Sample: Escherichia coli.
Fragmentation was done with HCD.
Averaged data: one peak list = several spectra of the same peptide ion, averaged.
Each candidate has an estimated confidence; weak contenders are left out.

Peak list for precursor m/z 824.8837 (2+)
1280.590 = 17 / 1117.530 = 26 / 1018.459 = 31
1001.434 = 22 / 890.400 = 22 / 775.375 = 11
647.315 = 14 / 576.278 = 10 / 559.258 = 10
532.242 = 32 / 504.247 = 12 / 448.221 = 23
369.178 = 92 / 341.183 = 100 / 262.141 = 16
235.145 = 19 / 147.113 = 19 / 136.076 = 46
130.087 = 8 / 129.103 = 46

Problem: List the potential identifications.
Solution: Q[-17.0265]TGVYVQDQAQWDK
Posterior probability: 99%

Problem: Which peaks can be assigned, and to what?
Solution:
147.11,y1
262.14,y2
448.22,y3
576.28,y4
647.32,y5
775.38,y6
890.40,y7
1018.46,y8
1117.53,y9
1280.59,y10
369.18,b4
532.24,b5
129.10,y1-H2O
130.09,y1-NH3
1001.43,y8-NH3
341.18,a4
504.25,a5
136.08,Imm-Y